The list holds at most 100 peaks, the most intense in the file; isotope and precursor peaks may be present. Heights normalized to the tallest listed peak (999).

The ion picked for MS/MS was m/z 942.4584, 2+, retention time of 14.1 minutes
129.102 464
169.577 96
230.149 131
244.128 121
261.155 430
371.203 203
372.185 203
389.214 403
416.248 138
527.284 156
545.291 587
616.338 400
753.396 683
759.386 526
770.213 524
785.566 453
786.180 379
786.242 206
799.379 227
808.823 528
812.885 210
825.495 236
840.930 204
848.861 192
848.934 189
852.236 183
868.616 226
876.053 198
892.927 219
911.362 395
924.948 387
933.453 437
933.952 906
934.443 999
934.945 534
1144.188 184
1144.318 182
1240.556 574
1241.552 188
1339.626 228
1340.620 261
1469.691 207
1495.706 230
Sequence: VSTKEVDEQDHNIQNK
Match probability: 0.99
Mass error: +0.1 ppm
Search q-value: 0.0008
Observed mass: 1882.902 Da
What each peak is: 933.95 = precursor-NH3++, 753.40 = y6, 545.29 = b5, 1240.56 = y10, 759.39 = b7, 129.10 = y1-H2O, 933.45 = precursor-H2O++, 261.16 = y2, 389.21 = y3, 616.34 = y5, 1340.62 = y11 iso1, 1495.71 = b13, 1339.63 = y11, 892.93 = y15++, 371.20 = y3-H2O, 372.19 = y3-NH3, 1241.55 = y10 iso1, 527.28 = b5-H2O, 416.25 = b4, 230.15 = int(TK), 244.13 = y2-NH3

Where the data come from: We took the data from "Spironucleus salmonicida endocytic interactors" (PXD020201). The sample was prepared from Spironucleus salmonicida. Experimental condition: extract: native anti-HA co-immunoprecipitation eluate. Proteins were proteolysed with trypsin. The peptides were measured on Orbitrap Fusion Lumos.